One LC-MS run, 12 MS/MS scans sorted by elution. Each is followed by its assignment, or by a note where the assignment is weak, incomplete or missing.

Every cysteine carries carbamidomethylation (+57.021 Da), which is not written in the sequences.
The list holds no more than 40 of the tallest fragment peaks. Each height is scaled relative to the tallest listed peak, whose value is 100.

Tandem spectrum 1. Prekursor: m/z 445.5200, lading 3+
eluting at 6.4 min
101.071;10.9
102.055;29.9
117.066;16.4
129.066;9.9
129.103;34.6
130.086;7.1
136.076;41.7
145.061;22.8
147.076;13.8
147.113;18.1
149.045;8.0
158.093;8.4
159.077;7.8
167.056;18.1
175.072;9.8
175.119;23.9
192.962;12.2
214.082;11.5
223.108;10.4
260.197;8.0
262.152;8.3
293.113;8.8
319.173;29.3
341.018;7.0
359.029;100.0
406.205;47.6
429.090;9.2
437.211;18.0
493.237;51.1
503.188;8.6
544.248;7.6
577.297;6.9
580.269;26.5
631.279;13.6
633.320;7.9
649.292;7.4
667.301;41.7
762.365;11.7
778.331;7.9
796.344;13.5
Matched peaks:
m/z 175.119: y1 +R
m/z 262.152: y2 +S
m/z 319.173: y3 +G
m/z 406.205: y4 +S
m/z 493.237: y5 +S
m/z 580.269: y6 +S
m/z 667.301: y7 +S
m/z 796.344: y8 +Q[Deamidated]
m/z 145.061: b2 +GS
m/z 158.093: y1-NH3
m/z 649.292: y7-H2O
m/z 778.331: y8-H2O
m/z 214.082: b3-H2O
m/z 117.066: a2
m/z 147.076: internal SS-CO
m/z 175.072: internal SS
m/z 293.113: internal YQ[Deamidated]
m/z 136.076: Imm-Y
Top candidate: GSSGSYQ[Deamidated]SSSSGSR
Probability correct: 99%
Could also be: none in contention
Chemical formula: C50H79N17O26

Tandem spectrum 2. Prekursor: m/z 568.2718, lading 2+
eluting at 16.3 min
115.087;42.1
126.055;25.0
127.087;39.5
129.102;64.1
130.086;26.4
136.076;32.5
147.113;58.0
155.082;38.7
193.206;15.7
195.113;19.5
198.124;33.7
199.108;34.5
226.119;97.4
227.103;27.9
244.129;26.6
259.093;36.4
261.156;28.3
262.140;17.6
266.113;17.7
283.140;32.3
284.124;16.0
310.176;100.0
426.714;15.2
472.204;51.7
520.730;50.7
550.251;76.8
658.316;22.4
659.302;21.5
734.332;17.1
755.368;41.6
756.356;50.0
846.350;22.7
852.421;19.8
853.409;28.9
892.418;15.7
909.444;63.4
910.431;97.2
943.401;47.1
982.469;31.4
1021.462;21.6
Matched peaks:
m/z 147.113: y1 +K
m/z 262.140: y2 +N[Deamidated]
m/z 659.302: y6
m/z 756.356: y7 +P
m/z 853.409: y8 +P
m/z 910.431: y9 +G
m/z 226.119: b2 +PQ
m/z 283.140: b3 +G
m/z 129.102: y1-H2O
m/z 130.086: y1-NH3
m/z 244.129: y2-H2O
m/z 892.418: y9-H2O
m/z 1021.462: y10-NH3
m/z 266.113: b3-NH3
m/z 198.124: a2
Top candidate: PQGPPPQGDN[Deamidated]K
Probability correct: 50%
Could also be: PQ[Deamidated]GPPPQGDNK, 30%; PQGPPPQ[Deamidated]GDNK, 20%
The fragments leave the site open.

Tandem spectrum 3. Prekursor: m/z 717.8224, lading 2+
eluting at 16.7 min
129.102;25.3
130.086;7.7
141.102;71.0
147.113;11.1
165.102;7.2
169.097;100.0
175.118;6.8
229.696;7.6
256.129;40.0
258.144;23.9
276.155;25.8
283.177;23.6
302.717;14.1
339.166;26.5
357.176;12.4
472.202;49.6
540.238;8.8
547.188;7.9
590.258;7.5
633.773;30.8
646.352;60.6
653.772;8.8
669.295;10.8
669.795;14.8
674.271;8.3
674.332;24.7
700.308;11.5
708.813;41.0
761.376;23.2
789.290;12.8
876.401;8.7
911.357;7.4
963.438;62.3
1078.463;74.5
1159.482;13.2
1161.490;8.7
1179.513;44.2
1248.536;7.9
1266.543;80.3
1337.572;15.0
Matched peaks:
m/z 147.113: y1 +K
m/z 276.155: y2 +E
m/z 646.352: y5 +VRD
m/z 761.376: y6 +D
m/z 876.401: y7 +D
m/z 963.438: y8 +S
m/z 1078.463: y9 +N[Deamidated]
m/z 1179.513: y10 +T
m/z 590.258: y10++
m/z 1266.543: y11 +S
m/z 633.773: y11++
m/z 1337.572: y12 +A
m/z 669.295: y12++
m/z 169.097: b2 +PA
m/z 256.129: b3 +S
m/z 357.176: b4 +T
m/z 472.202: b5 +N[Deamidated]
m/z 789.290: b8 +SDD
m/z 1159.482: b11 +VRD
m/z 129.102: y1-H2O
m/z 130.086: y1-NH3
m/z 258.144: y2-H2O
m/z 1161.490: y10-H2O
m/z 1248.536: y11-H2O
m/z 339.166: b4-H2O
m/z 141.102: a2
m/z 708.813: p-H2O++
m/z 669.795: y12++ 13C
Top candidate: PASTN[Deamidated]SDDVRDEK
Probability correct: 99%
Could also be: none in contention
Chemical formula: C56H91N17O27

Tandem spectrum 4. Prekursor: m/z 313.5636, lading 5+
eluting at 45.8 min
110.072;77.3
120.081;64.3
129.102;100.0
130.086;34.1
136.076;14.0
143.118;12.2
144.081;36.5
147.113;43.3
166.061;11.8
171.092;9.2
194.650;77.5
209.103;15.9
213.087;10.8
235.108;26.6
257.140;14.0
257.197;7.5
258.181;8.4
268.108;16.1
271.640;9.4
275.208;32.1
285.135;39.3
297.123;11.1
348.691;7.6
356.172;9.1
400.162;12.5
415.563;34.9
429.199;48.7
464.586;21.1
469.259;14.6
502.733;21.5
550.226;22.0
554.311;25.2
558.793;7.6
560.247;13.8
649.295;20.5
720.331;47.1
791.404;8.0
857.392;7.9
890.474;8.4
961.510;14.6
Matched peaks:
m/z 147.113: y1 +K
m/z 275.208: y2 +K
m/z 194.650: y3++ +L
m/z 469.259: y7++
m/z 554.311: y9++ +AV
m/z 415.563: y10+++ +H
m/z 464.586: y11+++ +F
m/z 129.102: y1-H2O
m/z 130.086: y1-NH3
m/z 257.197: y2-H2O
m/z 258.181: y2-NH3
m/z 209.103: internal HA
m/z 257.140: internal FH-CO
m/z 285.135: internal FH
m/z 356.172: internal FHA
m/z 400.162: internal N[Deamidated]FH
m/z 550.226: internal YRDD
m/z 110.072: Imm-H
m/z 120.081: Imm-F
m/z 136.076: Imm-Y
Top candidate: GN[Deamidated]FHAVYRDDLKK
Probability correct: 99%
Could also be: none in contention
Chemical formula: C70H106N20O21

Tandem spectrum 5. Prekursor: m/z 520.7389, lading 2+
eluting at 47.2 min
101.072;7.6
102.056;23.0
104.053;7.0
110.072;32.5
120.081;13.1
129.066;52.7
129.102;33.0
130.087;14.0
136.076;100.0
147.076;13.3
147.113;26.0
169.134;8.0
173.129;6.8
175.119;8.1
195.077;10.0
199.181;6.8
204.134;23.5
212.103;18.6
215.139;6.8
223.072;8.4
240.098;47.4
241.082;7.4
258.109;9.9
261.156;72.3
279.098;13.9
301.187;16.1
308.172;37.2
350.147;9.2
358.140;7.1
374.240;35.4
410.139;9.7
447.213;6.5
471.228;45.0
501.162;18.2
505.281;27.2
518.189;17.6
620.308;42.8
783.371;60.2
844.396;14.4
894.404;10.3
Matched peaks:
m/z 147.113: y1 +K
m/z 204.134: y2 +G
m/z 261.156: y3 +G
m/z 374.240: y4 +L
m/z 505.281: y5 +M
m/z 620.308: y6 +N[Deamidated]
m/z 783.371: y7 +Y
m/z 258.109: b2 +EQ
m/z 129.102: y1-H2O
m/z 130.087: y1-NH3
m/z 894.404: y8-NH3
m/z 240.098: b2-H2O
m/z 241.082: b2-NH3
m/z 518.189: b4-H2O
m/z 102.056: a1
m/z 279.098: internal YN[Deamidated]
m/z 410.139: internal YN[Deamidated]M
m/z 101.072: Imm-Q
m/z 104.053: Imm-M
m/z 136.076: Imm-Y
Top candidate: EQYN[Deamidated]MLGGK
Probability correct: 99%
Could also be: none in contention
Chemical formula: C44H69N11O16S

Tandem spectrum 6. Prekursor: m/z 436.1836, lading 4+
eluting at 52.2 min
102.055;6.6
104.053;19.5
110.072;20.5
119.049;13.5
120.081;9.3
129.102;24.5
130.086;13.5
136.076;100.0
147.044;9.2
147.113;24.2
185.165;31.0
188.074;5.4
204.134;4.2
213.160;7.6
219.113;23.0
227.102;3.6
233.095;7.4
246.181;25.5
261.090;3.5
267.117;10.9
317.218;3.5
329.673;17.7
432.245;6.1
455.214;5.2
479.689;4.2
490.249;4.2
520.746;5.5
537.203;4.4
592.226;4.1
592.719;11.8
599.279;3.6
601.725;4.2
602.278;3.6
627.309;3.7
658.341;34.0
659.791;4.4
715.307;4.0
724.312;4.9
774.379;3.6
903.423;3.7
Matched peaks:
m/z 147.113: y1 +K
m/z 246.181: y2 +V
m/z 490.249: y4 +ED
m/z 627.309: y5 +H
m/z 774.379: y6 +F
m/z 903.423: y7 +Q[Deamidated]
m/z 520.746: y8++ +H
m/z 602.278: y9++ +Y
m/z 659.791: y10++ +D
m/z 724.312: y11++ +E
m/z 129.102: y1-H2O
m/z 130.086: y1-NH3
m/z 715.307: y11-H2O++
m/z 267.117: a2
m/z 233.095: internal ME-CO
m/z 261.090: internal ME
m/z 102.055: Imm-E
m/z 104.053: Imm-M
m/z 110.072: Imm-H
m/z 120.081: Imm-F
m/z 136.076: Imm-Y
Top candidate: YMEDYHQ[Deamidated]FHEDVK
Probability correct: 99%
Could also be: none in contention
Chemical formula: C78H104N18O26S

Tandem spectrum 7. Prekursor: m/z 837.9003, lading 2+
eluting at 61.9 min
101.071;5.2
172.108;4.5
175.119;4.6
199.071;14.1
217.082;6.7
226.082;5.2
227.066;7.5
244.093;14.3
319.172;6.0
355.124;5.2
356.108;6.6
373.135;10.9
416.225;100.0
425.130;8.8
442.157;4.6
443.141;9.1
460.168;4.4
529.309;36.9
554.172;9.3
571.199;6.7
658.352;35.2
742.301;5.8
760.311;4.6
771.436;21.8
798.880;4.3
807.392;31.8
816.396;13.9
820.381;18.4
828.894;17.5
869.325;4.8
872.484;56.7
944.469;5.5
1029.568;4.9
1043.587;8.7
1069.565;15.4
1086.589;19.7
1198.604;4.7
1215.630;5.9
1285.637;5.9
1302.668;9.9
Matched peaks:
m/z 175.119: y1 +R
m/z 319.172: y3 +SG
m/z 416.225: y4 +P
m/z 529.309: y5 +L
m/z 658.352: y6 +E
m/z 771.436: y7 +I
m/z 872.484: y8 +T
m/z 1029.568: y9 +R[Deamidated]
m/z 1086.589: y10 +G
m/z 1215.630: y11 +E
m/z 1302.668: y12 +S
m/z 244.093: b2 +QD
m/z 373.135: b3 +E
m/z 460.168: b4 +S
m/z 1069.565: y10-NH3
m/z 1198.604: y11-NH3
m/z 1285.637: y12-NH3
m/z 226.082: b2-H2O
m/z 227.066: b2-NH3
m/z 355.124: b3-H2O
m/z 356.108: b3-NH3
m/z 442.157: b4-H2O
m/z 443.141: b4-NH3
m/z 571.199: b5-H2O
m/z 101.071: a1
m/z 828.894: p-H2O++
m/z 199.071: internal ES-H2O
m/z 217.082: internal ES
Top candidate: QDESEGR[Deamidated]TIELPSGR
Probability correct: 99%
Could also be: none in contention
Chemical formula: C67H111N21O29

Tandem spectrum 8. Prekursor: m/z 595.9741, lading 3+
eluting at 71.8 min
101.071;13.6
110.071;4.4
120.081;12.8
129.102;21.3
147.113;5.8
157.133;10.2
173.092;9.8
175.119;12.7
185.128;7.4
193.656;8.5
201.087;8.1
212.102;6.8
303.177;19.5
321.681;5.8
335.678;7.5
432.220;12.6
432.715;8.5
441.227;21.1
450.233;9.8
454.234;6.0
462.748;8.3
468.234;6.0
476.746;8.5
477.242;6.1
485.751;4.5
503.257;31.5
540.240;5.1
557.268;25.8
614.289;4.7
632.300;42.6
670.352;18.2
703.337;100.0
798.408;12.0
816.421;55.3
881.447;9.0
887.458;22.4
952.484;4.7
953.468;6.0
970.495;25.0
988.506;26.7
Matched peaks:
m/z 175.119: y1 +R
m/z 303.177: y2 +Q
m/z 432.220: y3 +E
m/z 503.257: y4 +A
m/z 632.300: y5 +E
m/z 703.337: y6 +A
m/z 816.421: y7 +I
m/z 887.458: y8 +A
m/z 988.506: y9 +T
m/z 557.268: b5
m/z 670.352: b6 +L
m/z 335.678: b6++
m/z 798.408: b7 +Q
m/z 450.233: b8++ +T
m/z 970.495: b9 +A
m/z 485.751: b9++
m/z 614.289: y5-H2O
m/z 120.081: b2-H2O++
m/z 540.240: b5-NH3
m/z 881.447: b8-H2O
m/z 441.227: b8-H2O++
m/z 952.484: b9-H2O
m/z 953.468: b9-NH3
m/z 476.746: b9-H2O++
m/z 477.242: b9-NH3++
m/z 157.133: internal AI-CO
m/z 173.092: internal TA
m/z 185.128: internal AI
m/z 201.087: internal AE
m/z 101.071: Imm-Q
Top candidate: KQN[Deamidated]ANLQTAIAEAEQR
Probability correct: 40%
Could also be: KQ[Deamidated]NANLQTAIAEAEQR, 40%; KQNAN[Deamidated]LQTAIAEAEQR, 20%
The fragments leave the site open.

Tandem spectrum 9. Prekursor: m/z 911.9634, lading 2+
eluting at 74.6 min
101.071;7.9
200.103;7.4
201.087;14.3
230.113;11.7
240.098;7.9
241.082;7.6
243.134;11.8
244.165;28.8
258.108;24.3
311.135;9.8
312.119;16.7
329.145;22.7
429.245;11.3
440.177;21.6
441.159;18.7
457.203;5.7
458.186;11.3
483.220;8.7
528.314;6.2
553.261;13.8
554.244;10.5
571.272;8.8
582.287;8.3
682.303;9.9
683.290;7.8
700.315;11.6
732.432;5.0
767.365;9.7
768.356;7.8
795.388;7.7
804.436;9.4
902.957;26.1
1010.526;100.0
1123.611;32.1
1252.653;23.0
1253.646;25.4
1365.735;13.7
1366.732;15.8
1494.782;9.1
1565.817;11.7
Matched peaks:
m/z 244.165: y2 +PK
m/z 429.245: y4 +GQ
m/z 528.314: y5 +V
m/z 1010.526: y9
m/z 1123.611: y10 +L
m/z 1252.653: y11 +E
m/z 1365.735: y12 +L
m/z 1494.782: y13 +Q[Deamidated]
m/z 1565.817: y14 +A
m/z 258.108: b2 +QE
m/z 329.145: b3 +A
m/z 458.186: b4 +Q[Deamidated]
m/z 571.272: b5 +L
m/z 700.315: b6 +E
m/z 240.098: b2-H2O
m/z 241.082: b2-NH3
m/z 311.135: b3-H2O
m/z 312.119: b3-NH3
m/z 440.177: b4-H2O
m/z 441.159: b4-NH3
m/z 553.261: b5-H2O
m/z 554.244: b5-NH3
m/z 682.303: b6-H2O
m/z 683.290: b6-NH3
m/z 795.388: b7-H2O
m/z 101.071: a1
m/z 230.113: a2
m/z 902.957: p-H2O++
m/z 201.087: internal EA
m/z 243.134: internal Q[Deamidated]L
m/z 483.220: internal PEQQ
m/z 582.287: internal PEQQV
m/z 1253.646: y11 13C
m/z 1366.732: y12 13C
Top candidate: QEAQ[Deamidated]LELPEQQVGQPK
Probability correct: 99%
Could also be: none in contention
Chemical formula: C78H127N21O29

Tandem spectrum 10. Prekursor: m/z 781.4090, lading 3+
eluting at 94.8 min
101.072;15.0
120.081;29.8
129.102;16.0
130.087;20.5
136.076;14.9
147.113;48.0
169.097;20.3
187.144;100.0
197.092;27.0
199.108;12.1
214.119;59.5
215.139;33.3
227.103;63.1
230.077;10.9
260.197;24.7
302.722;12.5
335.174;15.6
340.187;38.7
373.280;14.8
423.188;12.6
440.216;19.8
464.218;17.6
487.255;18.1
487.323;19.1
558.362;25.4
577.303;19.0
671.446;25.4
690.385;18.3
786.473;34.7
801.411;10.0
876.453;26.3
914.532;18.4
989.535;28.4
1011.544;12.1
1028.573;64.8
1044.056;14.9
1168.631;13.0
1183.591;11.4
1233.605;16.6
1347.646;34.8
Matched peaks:
m/z 147.113: y1 +K
m/z 260.197: y2 +I
m/z 373.280: y3 +L
m/z 187.144: y3++
m/z 487.323: y4 +N
m/z 558.362: y5 +A
m/z 671.446: y6 +L
m/z 786.473: y7 +D
m/z 914.532: y8 +Q
m/z 1028.573: y9 +N
m/z 214.119: b2 +VN
m/z 440.216: b4 +PE
m/z 801.411: b7 +IFT
m/z 129.102: y1-H2O
m/z 130.087: y1-NH3
m/z 1011.544: y9-NH3
m/z 1168.631: y10-NH3
m/z 197.092: b2-NH3
m/z 423.188: b4-NH3
m/z 199.108: internal PE-CO
m/z 227.103: internal PE
m/z 340.187: internal PEI
m/z 487.255: internal PEIF
m/z 101.072: Imm-Q
m/z 120.081: Imm-F
Top candidate: VNPEIFTNNQR[Deamidated]NQDLANLIK
Probability correct: 95%
Could also be: none in contention
Chemical formula: C101H164N30O34

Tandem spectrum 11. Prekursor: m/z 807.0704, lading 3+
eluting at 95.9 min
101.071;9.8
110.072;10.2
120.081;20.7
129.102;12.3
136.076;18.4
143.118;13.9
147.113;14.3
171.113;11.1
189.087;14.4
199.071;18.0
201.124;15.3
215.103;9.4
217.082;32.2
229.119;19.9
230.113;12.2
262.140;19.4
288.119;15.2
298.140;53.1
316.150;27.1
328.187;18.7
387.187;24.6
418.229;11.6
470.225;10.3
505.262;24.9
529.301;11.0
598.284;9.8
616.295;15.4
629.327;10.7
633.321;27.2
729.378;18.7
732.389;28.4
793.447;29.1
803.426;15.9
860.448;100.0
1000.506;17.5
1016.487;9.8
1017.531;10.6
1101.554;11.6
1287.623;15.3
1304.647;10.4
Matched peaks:
m/z 147.113: y1 +K
m/z 262.140: y2 +D
m/z 418.229: y4 +GV
m/z 505.262: y5 +S
m/z 633.321: y6 +Q
m/z 732.389: y7 +V
m/z 803.426: y8 +A
m/z 860.448: y9 +G
m/z 1017.531: y10 +R[Deamidated]
m/z 1304.647: y13 +DAT
m/z 217.082: b2 +DT
m/z 316.150: b3 +V
m/z 387.187: b4 +A
m/z 616.295: b6 +TQ
m/z 729.378: b7 +L
m/z 1016.487: b10 +SEA
m/z 129.102: y1-H2O
m/z 1000.506: y10-NH3
m/z 1101.554: y11-NH3
m/z 1287.623: y13-NH3
m/z 199.071: b2-H2O
m/z 298.140: b3-H2O
m/z 470.225: b5-H2O
m/z 598.284: b6-H2O
m/z 189.087: a2
m/z 143.118: internal VA-CO
m/z 171.113: internal VA
m/z 201.124: internal TV
m/z 215.103: internal VD
m/z 230.113: internal TQ
m/z 288.119: internal SEA
m/z 101.071: Imm-Q
Top candidate: DTVATQLSEAVDATR[Deamidated]GAVQSGVDK
Probability correct: 99%
Could also be: none in contention
Chemical formula: C99H167N29O41

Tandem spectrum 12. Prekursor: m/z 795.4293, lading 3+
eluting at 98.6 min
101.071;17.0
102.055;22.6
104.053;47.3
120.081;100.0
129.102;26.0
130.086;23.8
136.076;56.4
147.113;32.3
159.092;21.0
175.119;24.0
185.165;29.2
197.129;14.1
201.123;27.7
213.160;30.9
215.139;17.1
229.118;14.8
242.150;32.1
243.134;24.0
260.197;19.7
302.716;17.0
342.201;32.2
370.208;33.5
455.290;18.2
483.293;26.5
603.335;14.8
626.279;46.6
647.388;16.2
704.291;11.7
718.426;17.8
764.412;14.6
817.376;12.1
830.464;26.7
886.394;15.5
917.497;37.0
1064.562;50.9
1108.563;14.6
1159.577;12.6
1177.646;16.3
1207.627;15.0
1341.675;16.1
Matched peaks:
m/z 147.113: y1 +K
m/z 260.197: y2 +I
m/z 603.335: y5 +DDI
m/z 830.464: y7 +NI
m/z 917.497: y8 +S
m/z 1064.562: y9 +F
m/z 1177.646: y10 +L
m/z 242.150: b2 +LQ
m/z 370.208: b3 +Q
m/z 483.293: b4 +L
m/z 1108.563: b10
m/z 1207.627: b11 +V
m/z 129.102: y1-H2O
m/z 130.086: y1-NH3
m/z 185.165: internal VL-CO
m/z 201.123: internal DL-CO
m/z 213.160: internal VL
m/z 229.118: internal DL
m/z 342.201: internal DII
m/z 626.279: internal PQGDLD
m/z 101.071: Imm-Q
m/z 120.081: Imm-F
Top candidate: LQQLPQGDLDVLFSNIDDIIK
Probability correct: 99%
Could also be: none in contention
Chemical formula: C107H174N26O35

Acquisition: The sample under study is from Homo sapiens. Sample details: material: saliva; clinical group: healthy; fraction: 8. Proteins were subjected to digestion with trypsin. Fragmentation was carried out by HCD.